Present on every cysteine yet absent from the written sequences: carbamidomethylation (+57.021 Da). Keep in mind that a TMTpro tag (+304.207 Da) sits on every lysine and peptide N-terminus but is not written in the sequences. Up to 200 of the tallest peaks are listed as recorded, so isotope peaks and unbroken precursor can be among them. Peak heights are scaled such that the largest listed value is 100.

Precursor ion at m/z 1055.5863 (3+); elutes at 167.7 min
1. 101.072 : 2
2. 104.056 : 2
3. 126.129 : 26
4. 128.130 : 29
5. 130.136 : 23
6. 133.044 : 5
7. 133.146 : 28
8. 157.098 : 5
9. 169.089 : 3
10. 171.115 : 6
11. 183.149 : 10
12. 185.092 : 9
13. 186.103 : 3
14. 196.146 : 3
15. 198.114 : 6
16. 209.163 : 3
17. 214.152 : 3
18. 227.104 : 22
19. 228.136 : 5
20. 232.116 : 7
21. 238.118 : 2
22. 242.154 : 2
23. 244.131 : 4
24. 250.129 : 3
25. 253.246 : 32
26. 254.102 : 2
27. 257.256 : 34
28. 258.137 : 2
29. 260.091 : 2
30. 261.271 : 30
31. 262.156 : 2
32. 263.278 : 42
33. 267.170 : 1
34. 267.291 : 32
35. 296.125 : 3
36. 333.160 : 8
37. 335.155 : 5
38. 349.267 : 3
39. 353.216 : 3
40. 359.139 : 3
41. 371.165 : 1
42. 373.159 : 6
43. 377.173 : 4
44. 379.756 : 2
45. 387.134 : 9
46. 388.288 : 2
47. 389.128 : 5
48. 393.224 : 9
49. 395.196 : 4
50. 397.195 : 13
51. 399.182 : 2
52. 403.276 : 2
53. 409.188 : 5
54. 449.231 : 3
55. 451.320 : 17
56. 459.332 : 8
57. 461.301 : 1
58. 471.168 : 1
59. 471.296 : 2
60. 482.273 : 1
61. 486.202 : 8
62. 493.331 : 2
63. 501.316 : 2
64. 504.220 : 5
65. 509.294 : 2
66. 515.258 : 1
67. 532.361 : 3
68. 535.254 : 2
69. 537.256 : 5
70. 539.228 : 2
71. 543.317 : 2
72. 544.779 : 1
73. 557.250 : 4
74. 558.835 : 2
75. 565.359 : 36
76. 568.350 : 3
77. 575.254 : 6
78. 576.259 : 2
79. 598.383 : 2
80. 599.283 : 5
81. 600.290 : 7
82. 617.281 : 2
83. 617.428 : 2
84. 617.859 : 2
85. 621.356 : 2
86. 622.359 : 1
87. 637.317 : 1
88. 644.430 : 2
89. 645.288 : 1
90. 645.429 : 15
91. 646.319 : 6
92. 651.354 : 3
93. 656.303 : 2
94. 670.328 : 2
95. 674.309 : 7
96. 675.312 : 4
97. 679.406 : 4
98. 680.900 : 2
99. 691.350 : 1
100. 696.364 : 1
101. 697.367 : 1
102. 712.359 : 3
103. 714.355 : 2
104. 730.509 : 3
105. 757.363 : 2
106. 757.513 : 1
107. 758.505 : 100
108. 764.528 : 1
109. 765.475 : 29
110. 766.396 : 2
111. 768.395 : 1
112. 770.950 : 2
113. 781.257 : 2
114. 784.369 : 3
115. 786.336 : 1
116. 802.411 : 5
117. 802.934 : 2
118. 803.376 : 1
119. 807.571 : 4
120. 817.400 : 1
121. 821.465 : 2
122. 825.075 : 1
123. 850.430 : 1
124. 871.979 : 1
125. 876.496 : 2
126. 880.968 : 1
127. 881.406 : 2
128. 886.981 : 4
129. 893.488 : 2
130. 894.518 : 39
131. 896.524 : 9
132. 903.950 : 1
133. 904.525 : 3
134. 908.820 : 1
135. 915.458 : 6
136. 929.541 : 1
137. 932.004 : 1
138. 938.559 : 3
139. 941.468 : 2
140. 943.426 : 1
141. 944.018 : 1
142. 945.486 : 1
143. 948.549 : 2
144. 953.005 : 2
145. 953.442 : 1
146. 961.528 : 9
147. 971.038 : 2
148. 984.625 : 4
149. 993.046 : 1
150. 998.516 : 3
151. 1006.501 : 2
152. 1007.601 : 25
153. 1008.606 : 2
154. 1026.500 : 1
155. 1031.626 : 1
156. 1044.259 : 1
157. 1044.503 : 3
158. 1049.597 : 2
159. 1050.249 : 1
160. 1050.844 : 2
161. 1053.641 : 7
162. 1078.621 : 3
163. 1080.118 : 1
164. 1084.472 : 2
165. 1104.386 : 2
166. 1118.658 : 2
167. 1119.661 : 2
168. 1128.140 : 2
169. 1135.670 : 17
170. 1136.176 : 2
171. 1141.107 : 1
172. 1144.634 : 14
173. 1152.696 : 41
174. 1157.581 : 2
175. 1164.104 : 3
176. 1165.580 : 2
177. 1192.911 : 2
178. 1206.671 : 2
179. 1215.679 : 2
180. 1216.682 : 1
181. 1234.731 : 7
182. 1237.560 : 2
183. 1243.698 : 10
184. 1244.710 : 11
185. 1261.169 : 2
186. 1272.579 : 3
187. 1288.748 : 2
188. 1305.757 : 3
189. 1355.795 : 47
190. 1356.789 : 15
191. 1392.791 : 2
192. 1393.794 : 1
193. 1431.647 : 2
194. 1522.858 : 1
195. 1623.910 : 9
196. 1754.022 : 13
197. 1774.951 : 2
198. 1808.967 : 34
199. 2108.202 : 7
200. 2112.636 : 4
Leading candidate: VQILPECVLPSTMSAVQLESLNK
Probability correct: 99%
Runners-up: -
Modifications: only the fixed ones; Chemical formula: C127[13C]14H240N30[15N]4O42S2; Intensity explained: 41%; Backbone bonds with an ion: 14 of 22; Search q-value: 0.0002; Precursor neutral mass: 3163.737 Da
Explained peaks: 101.07 imm. Q, 126.13 reporter, 128.13 reporter, 130.14 reporter, 133.04 imm. C(cam), 133.15 reporter, 387.13 PEC internal, 451.32 y1, 486.20 PECV internal, 565.36 y2, 599.28 PECVL internal, 617.43 a3, 617.86 y8^2+, 645.43 b3, 730.51 a4, 758.51 b4, 765.48 y4, 876.50 y5-H2O, 894.52 y5, 953.01 y15-NH3^2+, 961.53 y15^2+, 1007.60 y6, 1008.61 y6 isotope, 1135.67 y7, 1144.63 b7, 1234.73 y8, 1243.70 b8, 1244.71 b8 isotope, 1288.75 y9-NH3, 1305.76 y9, 1392.79 y10, 1393.79 y10 isotope, 1522.86 b11-H2O, 1623.91 b12-H2O, 1808.97 y14

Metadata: The sample was taken from Cricetulus griseus. Recorded for this sample: run type: fraction series; strain: CHO-K1 GS; material: cells; extract: tryptic peptides, high pH reversed-phase fraction; fraction: fraction 4. Protease used: trypsin. Mass spectrometer used: timsTOF Pro.